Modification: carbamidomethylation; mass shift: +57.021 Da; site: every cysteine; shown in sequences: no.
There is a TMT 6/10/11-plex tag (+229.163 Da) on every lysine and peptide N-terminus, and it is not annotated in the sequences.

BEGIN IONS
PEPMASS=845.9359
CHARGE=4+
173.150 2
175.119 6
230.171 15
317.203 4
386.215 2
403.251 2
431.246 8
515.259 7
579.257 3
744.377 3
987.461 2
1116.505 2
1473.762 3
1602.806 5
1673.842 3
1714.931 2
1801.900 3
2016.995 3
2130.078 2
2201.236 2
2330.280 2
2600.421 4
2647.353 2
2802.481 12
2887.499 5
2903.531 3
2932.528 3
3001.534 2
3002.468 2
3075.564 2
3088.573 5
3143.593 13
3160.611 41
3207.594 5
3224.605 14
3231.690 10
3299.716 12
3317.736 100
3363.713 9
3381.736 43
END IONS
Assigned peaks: y1 (175.119), y4 (579.257), b1 (317.203), b2 (431.246), b5 (744.377), b7 (987.461), b8 (1116.505), b9 (1473.762), b10 (1602.806), b11 (1673.842), b12 (1801.900), b14 (2016.995), b15 (2130.078), b17 (2600.421), b19 (2802.481), y3-CH4SO (386.215), y4-CH4SO (515.259), y13-CH4SO (1714.931), y15-CH4SO (2201.236), y16-CH4SO (2330.280), a2 (403.251), cleaved tag (230.171)
Likeliest peptide: SNPSENEEKEAQSQLIKSDEM[Oxidation]QR - firm, 99%
Calculated mass: 3379.7134 Da
Share of listed intensity explained: 26%
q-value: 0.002
Source protein: DnaJ homolog subfamily C member 3 (DNAJC3, Q13217)
Order not shown by the fragments: P3-E5, N6-E7, S13-Q14, I16-K17, S18-D19, E20-Q22

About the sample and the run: The sample was sourced from Homo sapiens. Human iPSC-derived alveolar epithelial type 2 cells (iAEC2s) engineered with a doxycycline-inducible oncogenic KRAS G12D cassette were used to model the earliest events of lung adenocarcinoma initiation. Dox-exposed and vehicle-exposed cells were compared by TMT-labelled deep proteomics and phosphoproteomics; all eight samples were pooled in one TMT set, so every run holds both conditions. Sample conditions: strain: iPSC line with NKX2-1 GFP and SFTPC tdTomato reporters; material: iPSC-derived alveolar epithelial type 2 cells; genotype: doxycycline-inducible KRAS G12D in AAVS1; extract: whole proteome; tmt mix: doxycycline vs vehicle. Protein digestion was performed with trypsin. The measurements were made on Q Exactive HF-X. Multiply charged fragments may be listed at their singly charged m/z, since the data were charge-deconvoluted.